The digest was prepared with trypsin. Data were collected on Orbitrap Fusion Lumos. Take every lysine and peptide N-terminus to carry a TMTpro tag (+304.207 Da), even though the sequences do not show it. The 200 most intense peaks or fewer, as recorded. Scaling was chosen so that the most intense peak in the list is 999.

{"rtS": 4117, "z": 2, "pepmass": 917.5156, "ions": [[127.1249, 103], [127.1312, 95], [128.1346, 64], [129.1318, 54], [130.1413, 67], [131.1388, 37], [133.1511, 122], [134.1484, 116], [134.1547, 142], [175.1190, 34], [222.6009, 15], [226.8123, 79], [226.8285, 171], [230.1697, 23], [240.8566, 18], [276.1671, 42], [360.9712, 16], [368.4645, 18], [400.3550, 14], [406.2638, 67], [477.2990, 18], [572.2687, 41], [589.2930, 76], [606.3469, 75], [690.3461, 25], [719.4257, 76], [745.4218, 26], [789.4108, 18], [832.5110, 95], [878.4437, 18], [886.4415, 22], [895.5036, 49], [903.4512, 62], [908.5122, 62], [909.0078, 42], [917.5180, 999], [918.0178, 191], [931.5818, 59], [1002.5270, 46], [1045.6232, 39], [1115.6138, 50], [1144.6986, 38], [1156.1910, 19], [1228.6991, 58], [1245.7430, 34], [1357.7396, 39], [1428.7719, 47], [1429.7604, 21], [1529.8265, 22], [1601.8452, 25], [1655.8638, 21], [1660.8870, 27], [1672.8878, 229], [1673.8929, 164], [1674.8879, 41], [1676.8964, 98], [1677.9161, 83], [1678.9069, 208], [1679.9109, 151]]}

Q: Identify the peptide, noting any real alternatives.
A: TAELLVNVTPSETR, 0.99

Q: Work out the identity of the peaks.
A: 127.1249 [tag reporter], 127.1312 [tag reporter], 128.1346 [tag reporter], 129.1318 [tag reporter], 130.1413 [tag reporter], 131.1388 [tag reporter], 133.1511 [tag reporter], 134.1484 [tag reporter], 134.1547 [tag reporter], 175.1190 [y1], 276.1671 [y2], 406.2638 [b1], 477.2990 [b2], 572.2687 [y5-NH3], 589.2930 [y5], 606.3469 [b3], 690.3461 [y6], 719.4257 [b4], 789.4108 [y7], 832.5110 [b5], 886.4415 [y8-NH3], 903.4512 [y8], 908.5122 [precursor-H2O^2], 909.0078 [precursor-H2O^2 M+1], 917.5180 [precursor^2], 918.0178 [precursor^2 M+1], 931.5818 [b6], 1002.5270 [y9], 1045.6232 [b7], 1115.6138 [y10], 1144.6986 [b8], 1228.6991 [y11], 1245.7430 [b9], 1357.7396 [y12], 1428.7719 [y13]